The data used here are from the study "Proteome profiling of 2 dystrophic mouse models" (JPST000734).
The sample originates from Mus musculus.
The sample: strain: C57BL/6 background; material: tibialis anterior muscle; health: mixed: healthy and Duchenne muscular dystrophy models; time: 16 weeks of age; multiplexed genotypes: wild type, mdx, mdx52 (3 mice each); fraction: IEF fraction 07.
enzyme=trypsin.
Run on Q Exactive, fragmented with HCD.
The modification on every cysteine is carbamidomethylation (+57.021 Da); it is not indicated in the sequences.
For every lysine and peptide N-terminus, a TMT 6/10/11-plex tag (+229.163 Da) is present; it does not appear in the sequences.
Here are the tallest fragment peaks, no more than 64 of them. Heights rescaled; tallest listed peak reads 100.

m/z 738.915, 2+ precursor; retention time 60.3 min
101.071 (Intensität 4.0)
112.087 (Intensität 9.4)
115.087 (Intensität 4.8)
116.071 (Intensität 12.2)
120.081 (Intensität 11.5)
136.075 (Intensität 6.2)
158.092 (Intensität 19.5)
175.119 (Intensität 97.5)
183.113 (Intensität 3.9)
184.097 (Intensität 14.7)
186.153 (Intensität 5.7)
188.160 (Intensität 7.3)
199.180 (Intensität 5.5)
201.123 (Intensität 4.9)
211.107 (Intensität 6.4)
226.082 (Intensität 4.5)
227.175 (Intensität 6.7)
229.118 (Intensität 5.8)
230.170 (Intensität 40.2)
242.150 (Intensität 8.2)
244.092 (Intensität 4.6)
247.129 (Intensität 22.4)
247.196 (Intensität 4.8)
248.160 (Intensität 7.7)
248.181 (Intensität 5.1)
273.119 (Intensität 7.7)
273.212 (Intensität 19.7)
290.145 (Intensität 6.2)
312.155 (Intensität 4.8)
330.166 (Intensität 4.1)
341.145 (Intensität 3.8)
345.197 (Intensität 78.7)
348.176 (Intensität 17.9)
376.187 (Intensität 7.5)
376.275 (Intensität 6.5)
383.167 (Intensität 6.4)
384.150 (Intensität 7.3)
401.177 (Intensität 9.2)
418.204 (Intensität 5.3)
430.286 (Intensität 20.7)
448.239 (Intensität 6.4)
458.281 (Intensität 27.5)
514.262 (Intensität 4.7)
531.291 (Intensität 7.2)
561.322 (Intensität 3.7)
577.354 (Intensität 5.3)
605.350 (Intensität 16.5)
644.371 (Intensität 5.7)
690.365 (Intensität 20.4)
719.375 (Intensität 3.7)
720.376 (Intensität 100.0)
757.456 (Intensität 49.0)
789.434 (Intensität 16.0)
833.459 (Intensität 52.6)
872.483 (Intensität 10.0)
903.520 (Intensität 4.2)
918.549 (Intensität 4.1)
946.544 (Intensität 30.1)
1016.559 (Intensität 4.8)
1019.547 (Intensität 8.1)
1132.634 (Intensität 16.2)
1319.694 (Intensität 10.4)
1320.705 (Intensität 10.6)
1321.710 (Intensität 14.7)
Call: DLFDLIIQDR
Match probability: 0.75
Observed mass: 1475.815 Da
Annotated peaks: 175.119 is y1 | 290.145 is y2 | 418.204 is y3 | 531.291 is y4 | 644.371 is y5 | 757.456 is y6 | 872.483 is y7 | 1019.547 is y8 | 1132.634 is y9 | 345.197 is b1 | 458.281 is b2 | 605.350 is b3 | 720.376 is b4 | 833.459 is b5 | 946.544 is b6 | 158.092 is y1-NH3 | 273.119 is y2-NH3 | 401.177 is y3-NH3 | 514.262 is y4-NH3 | 430.286 is a2 | 577.354 is a3 | 918.549 is a6 | 199.180 is int(LI-CO) | 201.123 is int(DL-CO) | 227.175 is int(LI) | 229.118 is int(DL) | 242.150 is int(IQ) | 244.092 is int(QD) | 376.187 is int(LFD) | 101.071 is immonium Q | 112.087 is immonium R-NH3 | 120.081 is immonium F | 230.170 is tag ion